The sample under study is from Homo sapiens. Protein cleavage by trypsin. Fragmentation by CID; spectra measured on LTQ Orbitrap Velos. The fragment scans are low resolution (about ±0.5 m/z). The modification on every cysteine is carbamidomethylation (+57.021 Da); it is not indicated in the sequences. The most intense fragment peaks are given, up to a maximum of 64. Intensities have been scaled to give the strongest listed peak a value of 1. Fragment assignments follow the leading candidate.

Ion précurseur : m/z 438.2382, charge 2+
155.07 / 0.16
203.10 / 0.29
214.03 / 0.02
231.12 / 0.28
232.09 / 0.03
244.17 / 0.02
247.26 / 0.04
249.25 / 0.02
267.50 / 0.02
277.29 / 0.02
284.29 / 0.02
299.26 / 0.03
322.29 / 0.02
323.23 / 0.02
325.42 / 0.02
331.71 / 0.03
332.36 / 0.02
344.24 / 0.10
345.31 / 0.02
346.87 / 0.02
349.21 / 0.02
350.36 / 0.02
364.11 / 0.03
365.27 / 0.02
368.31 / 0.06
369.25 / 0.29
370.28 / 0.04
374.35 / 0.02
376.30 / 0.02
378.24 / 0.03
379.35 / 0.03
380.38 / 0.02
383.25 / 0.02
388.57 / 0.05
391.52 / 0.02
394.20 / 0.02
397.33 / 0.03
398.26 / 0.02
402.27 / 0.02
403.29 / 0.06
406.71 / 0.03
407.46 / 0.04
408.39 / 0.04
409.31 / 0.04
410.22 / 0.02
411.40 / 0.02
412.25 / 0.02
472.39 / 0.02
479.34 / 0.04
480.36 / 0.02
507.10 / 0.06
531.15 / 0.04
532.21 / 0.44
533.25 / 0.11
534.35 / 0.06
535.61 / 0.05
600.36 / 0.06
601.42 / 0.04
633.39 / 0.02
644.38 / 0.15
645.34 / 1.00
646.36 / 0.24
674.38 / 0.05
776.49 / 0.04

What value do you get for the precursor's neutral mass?
In daltons, 874.462, from (m/z − 1.00728) × 2.

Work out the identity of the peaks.
369.25	y3 +PSR(+10.01)
532.21	y4 +Y
645.34	y5 +L
776.49	y6 +M
231.12	b2 +VM
344.24	b3 +L
203.10	a2
370.28	y3 13C
533.25	y4 13C
646.36	y5 13C

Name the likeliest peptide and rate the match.
VMLYPSR(+10.01)
Assignment confidence: high
Other possibilities: nothing close

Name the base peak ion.
m/z 645.34 represents y5, namely the last 5 residues (LYPSR), charge 1+.

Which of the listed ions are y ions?
y3, y4, y5 and y6.

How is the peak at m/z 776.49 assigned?
That's y6 at m/z 776.49, in other words the last 6 residues (MLYPSR), charge 1+.